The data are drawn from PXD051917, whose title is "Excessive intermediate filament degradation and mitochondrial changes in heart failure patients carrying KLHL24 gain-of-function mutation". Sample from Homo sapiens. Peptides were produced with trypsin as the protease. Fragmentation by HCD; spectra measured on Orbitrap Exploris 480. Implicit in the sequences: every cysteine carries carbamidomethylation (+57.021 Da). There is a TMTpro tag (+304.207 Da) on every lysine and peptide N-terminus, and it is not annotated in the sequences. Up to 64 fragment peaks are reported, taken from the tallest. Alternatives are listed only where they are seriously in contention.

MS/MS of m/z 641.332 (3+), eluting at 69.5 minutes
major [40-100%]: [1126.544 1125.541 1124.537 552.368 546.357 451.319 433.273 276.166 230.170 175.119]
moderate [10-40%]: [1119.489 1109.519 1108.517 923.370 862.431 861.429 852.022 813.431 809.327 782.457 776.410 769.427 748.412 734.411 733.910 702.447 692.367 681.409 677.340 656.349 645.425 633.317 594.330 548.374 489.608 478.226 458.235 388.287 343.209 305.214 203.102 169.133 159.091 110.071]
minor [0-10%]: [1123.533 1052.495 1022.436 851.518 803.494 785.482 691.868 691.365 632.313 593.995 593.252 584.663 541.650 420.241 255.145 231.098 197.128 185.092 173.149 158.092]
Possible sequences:
#1 QIVGTPVNSEDSDTR | 99%
Elemental formula: C73[13C]7H133N21[15N]2O31 | Calculated monoisotopic mass: 1920.9713 Da | Share of listed intensity explained: 29% | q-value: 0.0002
What each peak is:
| m/z | ion |
|---|---|
| 175.119 | y1 |
| 276.166 | y2 |
| 478.226 | y4 |
| 593.252 | y5 |
| 809.327 | y7 |
| 923.370 | y8 |
| 1022.436 | y9 |
| 1119.489 | y10 |
| 433.273 | b1 |
| 546.357 | b2 |
| 645.425 | b3 |
| 702.447 | b4 |
| 803.494 | b5 |
| 158.092 | y1-17 |
| 785.482 | b5-18 |
| 305.214 | tag ion |